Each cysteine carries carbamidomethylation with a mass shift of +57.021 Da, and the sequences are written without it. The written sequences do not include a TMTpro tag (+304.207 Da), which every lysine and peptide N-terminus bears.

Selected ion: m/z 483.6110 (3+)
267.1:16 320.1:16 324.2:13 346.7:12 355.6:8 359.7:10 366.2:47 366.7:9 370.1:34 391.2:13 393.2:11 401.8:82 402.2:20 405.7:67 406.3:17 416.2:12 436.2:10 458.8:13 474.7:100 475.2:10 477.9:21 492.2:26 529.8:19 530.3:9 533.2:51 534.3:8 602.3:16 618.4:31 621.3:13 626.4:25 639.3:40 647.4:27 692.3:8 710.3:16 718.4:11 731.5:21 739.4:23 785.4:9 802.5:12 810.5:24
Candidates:
  EAILANPGFGR (99%)
Modifications: only the fixed ones; Formula: C59[13C]7H106N16[15N]2O18; Calculated mass: 1447.8108 Da; Precursor mass error: +0.3 ppm; Share of listed intensity explained: 38%; Protein match: Branched-chain-amino-acid aminotransferase (KY5_5691, A0A291QG77); Residues: 22-32; Neutral mass: 1447.811 Da; Residues the ladder does not order: E1-I3, G8-R11
Assignments:
267.1 16 y5²⁺
320.1 16 unassigned
324.2 13 y6²⁺
346.7 12 unassigned
355.6 8 unassigned
359.7 10 y7²⁺
366.2 47 unassigned
366.7 9 unassigned
370.1 34 unassigned
391.2 13 unassigned
393.2 11 unassigned
401.8 82 b5²⁺
402.2 20 unassigned
405.7 67 unassigned
406.3 17 a1
416.2 12 y8²⁺
436.2 10 y4
458.8 13 b6²⁺
474.7 100 unassigned
475.2 10 unassigned
477.9 21 precursor-H2O³⁺
492.2 26 unassigned
529.8 19 unassigned
530.3 9 unassigned
533.2 51 y5
534.3 8 y5 M+1
602.3 16 unassigned
618.4 31 b3
621.3 13 unassigned
626.4 25 unassigned
639.3 40 unassigned
647.4 27 y6
692.3 8 unassigned
710.3 16 unassigned
718.4 11 y7
731.5 21 b4
739.4 23 unassigned
785.4 9 unassigned
802.5 12 b5
810.5 24 unassigned

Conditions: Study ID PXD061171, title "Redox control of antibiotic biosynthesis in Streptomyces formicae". Material from Streptomyces formicae was analysed. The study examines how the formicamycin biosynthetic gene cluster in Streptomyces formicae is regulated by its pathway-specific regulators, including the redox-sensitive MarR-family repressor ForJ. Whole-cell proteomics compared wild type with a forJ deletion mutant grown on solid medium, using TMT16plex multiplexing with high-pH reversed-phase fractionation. The sample: material: whole-cell biomass; medium: SFM agar; time: 5 days growth. Enzymatic digestion was performed using trypsin. Spectra from Orbitrap Eclipse, fragmentation method CID. Fragment tolerance: 0.5 m/z.